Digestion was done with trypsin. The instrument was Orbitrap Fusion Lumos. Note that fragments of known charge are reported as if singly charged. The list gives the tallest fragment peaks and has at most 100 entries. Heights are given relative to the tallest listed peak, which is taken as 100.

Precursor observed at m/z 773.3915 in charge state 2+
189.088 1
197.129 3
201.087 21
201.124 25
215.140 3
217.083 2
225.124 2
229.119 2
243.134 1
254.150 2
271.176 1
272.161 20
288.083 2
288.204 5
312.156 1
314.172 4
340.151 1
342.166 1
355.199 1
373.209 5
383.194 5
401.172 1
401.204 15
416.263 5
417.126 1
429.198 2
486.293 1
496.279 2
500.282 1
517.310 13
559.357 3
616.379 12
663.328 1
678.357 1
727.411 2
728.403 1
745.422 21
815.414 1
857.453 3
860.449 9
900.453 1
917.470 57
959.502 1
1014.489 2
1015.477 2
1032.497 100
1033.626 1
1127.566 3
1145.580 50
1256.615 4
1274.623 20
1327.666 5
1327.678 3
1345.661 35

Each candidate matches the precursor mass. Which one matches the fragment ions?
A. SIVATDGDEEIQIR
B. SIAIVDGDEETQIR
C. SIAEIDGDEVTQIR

The answer is SIAEIDGDEVTQIR, option C.

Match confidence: 99%
Assignments: 288.20 -> y2 | 416.26 -> y3 | 517.31 -> y4 | 616.38 -> y5 | 745.42 -> y6 | 860.45 -> y7 | 917.47 -> y8 | 1032.50 -> y9 | 1145.58 -> y10 | 1274.62 -> y11 | 1345.66 -> y12 | 201.12 -> b2 | 272.16 -> b3 | 401.20 -> b4 | 271.18 -> y2-17 | 500.28 -> y4-17 | 727.41 -> y6-18 | 1014.49 -> y9-18 | 1015.48 -> y9-17 | 1127.57 -> y10-18 | 1256.62 -> y11-18 | 254.15 -> b3-18 | 383.19 -> b4-18 | 496.28 -> b5-18 | 373.21 -> a4 | 201.09 -> AE internal | 215.14 -> EI-28 internal | 225.12 -> EI-18 internal | 229.12 -> ID internal | 243.13 -> EI internal | 288.08 -> DGD internal | 314.17 -> IAE internal | 417.13 -> DGDE internal | 429.20 -> AEID internal